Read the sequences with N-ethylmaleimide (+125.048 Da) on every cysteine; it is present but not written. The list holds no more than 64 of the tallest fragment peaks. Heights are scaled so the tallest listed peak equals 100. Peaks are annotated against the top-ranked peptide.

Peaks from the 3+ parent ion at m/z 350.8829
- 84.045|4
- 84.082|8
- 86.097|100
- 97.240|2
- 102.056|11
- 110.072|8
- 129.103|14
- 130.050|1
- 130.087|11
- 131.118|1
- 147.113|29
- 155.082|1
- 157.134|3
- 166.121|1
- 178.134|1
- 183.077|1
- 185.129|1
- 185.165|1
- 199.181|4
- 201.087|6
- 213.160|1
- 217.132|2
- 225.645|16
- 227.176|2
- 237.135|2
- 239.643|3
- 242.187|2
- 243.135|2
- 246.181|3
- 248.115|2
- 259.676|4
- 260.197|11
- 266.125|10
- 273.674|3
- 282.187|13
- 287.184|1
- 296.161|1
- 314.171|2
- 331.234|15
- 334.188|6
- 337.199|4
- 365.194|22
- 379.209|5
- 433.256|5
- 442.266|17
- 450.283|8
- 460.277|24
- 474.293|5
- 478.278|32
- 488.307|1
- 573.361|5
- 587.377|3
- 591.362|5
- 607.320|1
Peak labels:
* 147.113 = y1 +K
* 260.197 = y2 +L
* 331.234 = y3 +A
* 166.121 = y3(2+)
* 460.277 = y4 +E
* 573.361 = y5 +I
* 287.184 = y5(2+)
* 266.125 = b3 +GAH
* 365.194 = b4 +V
* 478.278 = b5 +L
* 239.643 = b5(2+)
* 591.362 = b6 +I
* 129.103 = y1-H2O
* 130.087 = y1-NH3
* 242.187 = y2-H2O
* 442.266 = y4-H2O
* 488.307 = y9-H2O(2+)
* 248.115 = b3-H2O
* 337.199 = a4
* 450.283 = a5
* 157.134 = AL-CO internal
* 183.077 = EA-H2O internal
* 185.129 = AL internal
* 185.165 = VL-CO internal
* 199.181 = LI-CO internal
* 201.087 = EA internal
* 213.160 = VL internal
* 227.176 = LI internal
* 237.135 = HV internal
* 243.135 = IE internal
* 296.161 = IEA-H2O internal
* 314.171 = IEA internal
* 84.045 = imm. E-H2O
* 84.082 = imm. K-NH3
* 86.097 = imm. L/I
* 102.056 = imm. E
* 110.072 = imm. H
Suggested sequence: GAHVLIEALK (confident)
Monoisotopic mass: 1049.6233 Da
Precursor error: +3.4 ppm
Matched intensity: 84%
Bond coverage: 7 of 9
Order not fixed by the main ion series: G1-H3

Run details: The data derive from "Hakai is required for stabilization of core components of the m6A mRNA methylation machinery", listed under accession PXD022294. Biological source: Drosophila melanogaster. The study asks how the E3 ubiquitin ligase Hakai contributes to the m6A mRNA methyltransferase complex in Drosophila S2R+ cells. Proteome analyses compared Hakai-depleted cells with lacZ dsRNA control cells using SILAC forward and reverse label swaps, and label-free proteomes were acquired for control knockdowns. Experimental condition: strain: S2R+; material: cells; silac mix: Hakai knockdown (heavy) vs lacZ control knockdown (light), forward. Peptides were generated by digestion with trypsin. MS instrument: Q Exactive Plus | fragmentation: HCD.